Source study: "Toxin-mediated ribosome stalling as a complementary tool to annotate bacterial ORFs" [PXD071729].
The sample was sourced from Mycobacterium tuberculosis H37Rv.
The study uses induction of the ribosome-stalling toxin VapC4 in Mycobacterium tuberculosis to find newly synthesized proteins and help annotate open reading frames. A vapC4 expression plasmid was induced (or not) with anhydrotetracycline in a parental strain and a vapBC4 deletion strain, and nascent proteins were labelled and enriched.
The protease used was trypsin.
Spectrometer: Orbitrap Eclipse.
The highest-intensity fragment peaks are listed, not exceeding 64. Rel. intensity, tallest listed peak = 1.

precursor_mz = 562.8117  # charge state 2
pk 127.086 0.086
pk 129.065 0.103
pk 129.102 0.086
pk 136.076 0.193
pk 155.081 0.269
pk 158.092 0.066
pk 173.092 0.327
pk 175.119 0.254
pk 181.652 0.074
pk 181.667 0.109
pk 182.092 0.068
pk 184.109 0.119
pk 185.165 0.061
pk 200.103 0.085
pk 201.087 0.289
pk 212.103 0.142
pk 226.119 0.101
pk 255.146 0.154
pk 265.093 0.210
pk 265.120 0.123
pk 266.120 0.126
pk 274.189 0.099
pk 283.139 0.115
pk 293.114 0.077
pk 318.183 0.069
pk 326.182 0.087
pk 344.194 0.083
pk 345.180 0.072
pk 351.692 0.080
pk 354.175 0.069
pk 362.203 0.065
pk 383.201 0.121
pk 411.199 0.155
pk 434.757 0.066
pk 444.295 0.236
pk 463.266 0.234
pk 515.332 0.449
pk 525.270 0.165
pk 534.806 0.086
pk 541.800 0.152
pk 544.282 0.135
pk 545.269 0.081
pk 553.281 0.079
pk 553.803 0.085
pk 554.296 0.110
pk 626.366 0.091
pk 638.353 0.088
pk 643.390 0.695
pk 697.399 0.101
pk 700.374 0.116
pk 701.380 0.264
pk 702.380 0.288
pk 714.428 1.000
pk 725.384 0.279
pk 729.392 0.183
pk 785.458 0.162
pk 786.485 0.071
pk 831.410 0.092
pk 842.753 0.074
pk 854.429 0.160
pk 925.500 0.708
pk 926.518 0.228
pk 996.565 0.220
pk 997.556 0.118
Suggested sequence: GAAGT[Dehydrated]AAQAAVVR
ID confidence: 90%
Also possible: -
Modifications: dehydration on T5 | Calculated mass: 1123.6098 Da | Intensity explained: 42% | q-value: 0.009 | Protein: ESAT-6-like protein EsxB (esxB, P9WNK5) | Organism: Mycobacterium tuberculosis | Precursor neutral mass: 1123.609 Da | Stretches of unproven order: G1-A2, A10-V11
Assignments: 129.065 [b2], 158.092 [y1-17], 175.119 [y1], 182.092 [b3-18], 200.103 [b3], 212.103 [AGT[Dehydrated] internal], 226.119 [T[Dehydrated]AA internal], 274.189 [y2], 283.139 [AAGT[Dehydrated] internal], 411.199 [b6], 434.757 [y9^2], 444.295 [y4], 463.266 [y10^2], 515.332 [y5], 553.803 [precursor-18^2], 554.296 [precursor-17^2], 626.366 [y6-17], 643.390 [y6], 697.399 [y7-17], 714.428 [y7], 785.458 [y8], 996.565 [y11]